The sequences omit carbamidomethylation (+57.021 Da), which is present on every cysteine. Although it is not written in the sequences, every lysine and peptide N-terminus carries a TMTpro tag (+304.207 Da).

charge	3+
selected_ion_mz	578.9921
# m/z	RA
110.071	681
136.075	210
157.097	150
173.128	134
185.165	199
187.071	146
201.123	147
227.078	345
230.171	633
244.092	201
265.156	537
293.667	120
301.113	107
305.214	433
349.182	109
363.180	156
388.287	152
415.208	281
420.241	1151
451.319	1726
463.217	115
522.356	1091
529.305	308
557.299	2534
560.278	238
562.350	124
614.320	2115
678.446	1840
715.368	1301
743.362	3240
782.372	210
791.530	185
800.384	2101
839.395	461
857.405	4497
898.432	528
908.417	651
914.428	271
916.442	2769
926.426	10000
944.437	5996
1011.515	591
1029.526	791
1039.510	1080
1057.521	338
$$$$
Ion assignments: 110.071 is imm(H), 157.097 is int(VG), 173.128 is int(SL-CO), 187.071 is int(GE), 201.123 is int(SL), 244.092 is int(GEG), 301.113 is int(GEGG), 305.214 is intact tag, 363.180 is b4-H2O++, 420.241 is b1+, 451.319 is y1+, 522.356 is y2+, 529.305 is a2+, 557.299 is b2+, 562.350 is y3-NH3+, 614.320 is b3+, 678.446 is y4+, 715.368 is a4+, 743.362 is b4+, 782.372 is b5-H2O+, 791.530 is y5+, 800.384 is b5+, 839.395 is b6-H2O+, 857.405 is b6+, 916.442 is a7+, 926.426 is b7-H2O+, 944.437 is b7+, 1029.526 is a8+, 1039.510 is b8-H2O+, 1057.521 is b8+
Sequence: DHGEGGSLVGAK
Estimated probability: 0.99
Elemental formula: C62[13C]14H125N17[15N]4O24
Monoisotopic mass: 1733.9557 Da
Error: -0.7 ppm
Explained intensity: 90%
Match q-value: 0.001
Measured neutral mass: 1733.954 Da

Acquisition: Protease used: trypsin. The experiment used Orbitrap Exploris 480 as its mass spectrometer. Fragments with a clear isotope pattern were recalculated as singly charged ions.